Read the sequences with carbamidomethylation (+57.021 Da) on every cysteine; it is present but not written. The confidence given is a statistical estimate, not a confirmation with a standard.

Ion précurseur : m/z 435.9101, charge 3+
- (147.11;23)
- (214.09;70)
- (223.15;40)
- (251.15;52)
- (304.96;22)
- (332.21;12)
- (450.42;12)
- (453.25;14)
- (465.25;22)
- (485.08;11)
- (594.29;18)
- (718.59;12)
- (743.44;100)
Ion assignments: 147.11 = y1, 223.15 = a2, 251.15 = b2, 332.21 = b3-H2O, 453.25 = int(PQNL), 465.25 = b4, 594.29 = b5
Top candidate: HLVDEPQNLIK
How sure: strong
Alternative assignments: nothing close
PTMs: none; Calculated mass: 1304.7089 Da; Matched intensity: 45%; Cleavages seen: 4 of 10; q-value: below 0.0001; Source protein: Albumin (ALB, P02769); Taxon: Bos taurus; Measured neutral mass: 1304.708 Da; Order taken from the database: H1-L2, V3-D4, P6-I10

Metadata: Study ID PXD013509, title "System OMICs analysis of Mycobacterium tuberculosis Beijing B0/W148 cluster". Origin (species): Mycobacterium tuberculosis. Sample conditions: material: cells; medium: Middlebrook 7H9 with OADC; extract: whole-cell lysate, in-gel trypsin digest. Digestion protease: trypsin. The mass spectrometer used for acquisition was Q Exactive.